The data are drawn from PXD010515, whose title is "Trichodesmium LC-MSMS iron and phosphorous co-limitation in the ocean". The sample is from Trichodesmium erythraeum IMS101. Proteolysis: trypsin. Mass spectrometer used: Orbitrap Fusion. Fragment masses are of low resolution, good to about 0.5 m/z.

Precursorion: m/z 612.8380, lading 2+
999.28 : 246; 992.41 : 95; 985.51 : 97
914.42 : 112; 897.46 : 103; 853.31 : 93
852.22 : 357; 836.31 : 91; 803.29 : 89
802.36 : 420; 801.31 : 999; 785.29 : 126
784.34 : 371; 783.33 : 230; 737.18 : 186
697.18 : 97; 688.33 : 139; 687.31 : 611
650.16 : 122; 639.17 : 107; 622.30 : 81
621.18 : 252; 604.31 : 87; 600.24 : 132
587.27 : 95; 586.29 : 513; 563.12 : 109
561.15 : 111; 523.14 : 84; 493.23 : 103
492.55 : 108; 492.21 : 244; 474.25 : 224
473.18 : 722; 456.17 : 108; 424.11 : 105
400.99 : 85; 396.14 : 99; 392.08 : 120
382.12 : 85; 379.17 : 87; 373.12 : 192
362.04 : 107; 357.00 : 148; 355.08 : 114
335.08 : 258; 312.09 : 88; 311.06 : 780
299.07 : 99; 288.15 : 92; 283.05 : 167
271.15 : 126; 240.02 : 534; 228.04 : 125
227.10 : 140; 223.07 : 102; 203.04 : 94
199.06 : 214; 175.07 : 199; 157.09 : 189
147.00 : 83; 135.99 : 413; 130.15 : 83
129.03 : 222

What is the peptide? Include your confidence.
(pyro)-QQALNTIGQIR (99%)

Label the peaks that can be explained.
157.09 y(1)-H2O+, 175.07 y(1)+, 223.07 b(2)-NH3+, 240.02 b(2)+, 271.15 y(2)-NH3+, 283.05 a(3)+, 288.15 y(2)+, 311.06 b(3)+, 396.14 a(4)+, 424.11 b(4)+, 456.17 y(4)-NH3+, 473.18 y(4)+, 474.25 y(4)+ M+1, 586.29 y(5)+, 587.27 y(5)+ M+1, 621.18 b(6)-H2O+, 622.30 b(6)-H2O+ M+1, 639.17 b(6)+, 687.31 y(6)+, 688.33 y(6)+ M+1, 783.33 y(7)-H2O+, 784.34 y(7)-NH3+, 785.29 y(7)-NH3+ M+1, 801.31 y(7)+, 802.36 y(7)+ M+1, 897.46 y(8)-NH3+, 914.42 y(8)+, 985.51 y(9)+

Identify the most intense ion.
The peak at m/z 801.31 is y(7)+: the last 7 residues (NTIGQIR), charge 1+.

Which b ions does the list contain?
b2, b3, b4 and b6.